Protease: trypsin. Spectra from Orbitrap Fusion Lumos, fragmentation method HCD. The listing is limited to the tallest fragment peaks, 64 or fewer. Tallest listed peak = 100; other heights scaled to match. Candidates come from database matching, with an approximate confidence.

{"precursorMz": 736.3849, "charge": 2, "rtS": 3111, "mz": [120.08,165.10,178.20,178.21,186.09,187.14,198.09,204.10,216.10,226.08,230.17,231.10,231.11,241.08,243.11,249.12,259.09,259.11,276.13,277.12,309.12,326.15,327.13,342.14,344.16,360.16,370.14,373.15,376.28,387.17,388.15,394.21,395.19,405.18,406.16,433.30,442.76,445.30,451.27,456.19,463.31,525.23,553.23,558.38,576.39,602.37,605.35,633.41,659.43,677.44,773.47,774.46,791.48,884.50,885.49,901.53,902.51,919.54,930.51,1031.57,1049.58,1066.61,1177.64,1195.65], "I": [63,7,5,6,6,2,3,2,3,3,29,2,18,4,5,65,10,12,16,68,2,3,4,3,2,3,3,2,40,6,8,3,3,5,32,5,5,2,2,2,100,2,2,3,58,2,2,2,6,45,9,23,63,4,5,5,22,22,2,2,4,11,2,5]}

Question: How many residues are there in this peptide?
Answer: 10 residues in total.

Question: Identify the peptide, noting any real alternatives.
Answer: FEEFQNTLSK(tmt)
How sure: firm

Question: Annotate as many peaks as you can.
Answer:
ion	m/z
Imm-F	120.08
internal-NT-H2O	198.09
internal-NT	216.10
cleaved tag	230.17
internal-EE-CO	231.10
internal-EE-H2O	241.08
internal-QN	243.11
a2	249.12
internal-EE	259.09
b2-H2O	259.11
internal-FQ	276.13
b2	277.12
internal-QNT-H2O	326.15
internal-QNT	344.16
y1	376.28
internal-EFQ-H2O	387.17
b3-H2O	388.15
internal-EFQ	405.18
b3	406.16
y2-H2O	445.30
y6-H2O^2	451.27
y2	463.31
a4	525.23
b4	553.23
y3-H2O	558.38
y3	576.39
y4-H2O	659.43
y4	677.44
y5-H2O	773.47
y5-NH3	774.46
y5	791.48
y6-H2O	901.53
y6-NH3	902.51
y6	919.54
y7-NH3	1049.58
y7	1066.61
y8-H2O	1177.64
y8	1195.65

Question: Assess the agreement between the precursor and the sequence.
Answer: By calculation the m/z is 736.3852, which means an error of -0.3 ppm.

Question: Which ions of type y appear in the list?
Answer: y1, y2, y3, y4, y5, y6, y7 and y8.